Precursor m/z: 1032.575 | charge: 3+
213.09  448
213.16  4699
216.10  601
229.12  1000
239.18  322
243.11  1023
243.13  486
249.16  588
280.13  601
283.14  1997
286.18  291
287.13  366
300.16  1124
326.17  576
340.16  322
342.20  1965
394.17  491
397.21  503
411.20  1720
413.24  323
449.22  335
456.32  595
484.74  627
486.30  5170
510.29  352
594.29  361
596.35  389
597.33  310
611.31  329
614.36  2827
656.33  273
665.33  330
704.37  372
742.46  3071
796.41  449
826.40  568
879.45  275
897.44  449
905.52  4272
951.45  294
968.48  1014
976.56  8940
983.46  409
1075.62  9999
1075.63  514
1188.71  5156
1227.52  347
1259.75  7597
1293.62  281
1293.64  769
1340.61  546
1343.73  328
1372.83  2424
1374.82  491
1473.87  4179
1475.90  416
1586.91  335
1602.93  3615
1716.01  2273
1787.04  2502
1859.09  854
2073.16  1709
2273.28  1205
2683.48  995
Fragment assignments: y4 = 486.30, y5 = 614.36, y6 = 742.46, y7 = 905.52, y8 = 976.56, y9 = 1075.62, y10 = 1188.71, y11 = 1259.75, y12 = 1372.83, y13 = 1473.87, y14 = 1602.93, y15 = 1716.01, y16 = 1787.04, y19 = 2073.16, y21 = 2273.28, y25 = 2683.48, b2 = 213.16, b3 = 342.20, b4 = 413.24, b5 = 510.29, y5-H2O = 596.35, y5-NH3 = 597.33, internal QS = 216.10, internal VE = 229.12, internal NQ = 243.11, internal LE = 243.13, internal PAN = 283.14, internal TLA = 286.18, internal SQA = 287.13, internal VEAP = 397.21, internal PANQ = 411.20, internal PANQSL = 611.31
Ranked matches:
1. LVEAPANQSLSQAALETLAIVAYKQPITR [0.99]
Modified residues: none | Formula: C138H231N37O43 | Intensity explained: 84% | Source protein: Segregation and condensation protein B (scpB, A0A0B6AHK8) | Position in protein: 78-106 | Protein's organism: Priestia megaterium | Residues whose order the peaks leave open: L1-V2, A6-Q8, S9-L10, S11-A13, P26-R29

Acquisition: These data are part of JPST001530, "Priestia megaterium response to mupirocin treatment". The material is from Priestia megaterium NBRC 15308 = ATCC 14581. Recorded for this sample: strain: NBRC 15308 (ATCC 14581). Enzyme used for proteolysis: trypsin. The spectra were recorded on Q Exactive.